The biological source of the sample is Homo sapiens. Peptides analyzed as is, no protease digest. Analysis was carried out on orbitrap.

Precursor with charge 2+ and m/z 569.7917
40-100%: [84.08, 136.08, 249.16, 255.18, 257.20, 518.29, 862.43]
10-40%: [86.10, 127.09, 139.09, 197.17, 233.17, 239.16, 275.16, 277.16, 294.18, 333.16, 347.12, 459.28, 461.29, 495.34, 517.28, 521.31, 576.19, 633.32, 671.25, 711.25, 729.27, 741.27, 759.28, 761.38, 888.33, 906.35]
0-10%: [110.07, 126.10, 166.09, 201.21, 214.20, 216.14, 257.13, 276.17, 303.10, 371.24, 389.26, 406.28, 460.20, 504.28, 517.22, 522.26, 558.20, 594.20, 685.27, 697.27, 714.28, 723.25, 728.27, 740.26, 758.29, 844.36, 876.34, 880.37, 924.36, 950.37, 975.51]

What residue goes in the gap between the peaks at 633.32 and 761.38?
The gap amounts to 128.06; the matching residue is glutamine (Q) at residue mass 128.06.

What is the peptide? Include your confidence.
YLTQDTREL (99%)

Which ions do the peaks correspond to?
[(136.08, "immonium Y"), (862.43, "y7"), (249.16, "a2"), (518.29, "y4"), (86.10, "immonium L/I"), (633.32, "y5"), (761.38, "y6"), (277.16, "b2"), (975.51, "y8")]

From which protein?
F-actin-uncapping protein LRRC16A (CARMIL1, Q5VZK9), residues 186 to 194.

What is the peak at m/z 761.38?
At m/z 761.38 the ion is y6, which denotes the last 6 residues (QDTREL), charge 1+.

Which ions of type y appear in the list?
y4, y5, y6, y7 and y8.

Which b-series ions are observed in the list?
b2.